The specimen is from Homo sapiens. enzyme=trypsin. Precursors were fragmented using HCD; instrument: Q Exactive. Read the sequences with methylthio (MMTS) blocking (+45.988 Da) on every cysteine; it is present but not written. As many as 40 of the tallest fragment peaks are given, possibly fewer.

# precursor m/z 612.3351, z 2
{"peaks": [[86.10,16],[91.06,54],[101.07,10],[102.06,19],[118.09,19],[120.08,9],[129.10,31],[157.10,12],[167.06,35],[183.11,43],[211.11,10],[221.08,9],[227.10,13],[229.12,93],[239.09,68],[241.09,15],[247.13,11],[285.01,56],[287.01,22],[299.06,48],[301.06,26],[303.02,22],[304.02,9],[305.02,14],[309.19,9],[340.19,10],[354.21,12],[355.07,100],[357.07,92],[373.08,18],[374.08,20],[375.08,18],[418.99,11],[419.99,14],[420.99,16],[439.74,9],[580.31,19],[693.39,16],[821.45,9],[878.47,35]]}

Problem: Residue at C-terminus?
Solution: V = valine.

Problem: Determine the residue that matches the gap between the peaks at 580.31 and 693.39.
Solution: Peak-to-peak difference 113.08; matches leucine or isoleucine (L/I), residue mass 113.08.

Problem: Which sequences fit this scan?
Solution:
- KGPAPELQGVEV (confidence 99%)

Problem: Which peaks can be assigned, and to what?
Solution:
  86.10 Imm-L/I
  101.07 Imm-Q
  102.06 Imm-E
  118.09 y1
  229.12 y2-H2O
  247.13 y2
  340.19 internal PEL
  354.21 b4
  439.74 b9++
  580.31 b6
  693.39 b7
  821.45 b8
  878.47 b9

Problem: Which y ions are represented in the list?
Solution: y1 and y2.

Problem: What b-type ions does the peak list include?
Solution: b4, b6, b7, b8 and b9.

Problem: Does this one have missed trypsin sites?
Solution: 1 missed: after K1.

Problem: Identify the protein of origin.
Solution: Splicing factor 3B subunit 2 (SF3B2, Q13435), residues 815 to 826.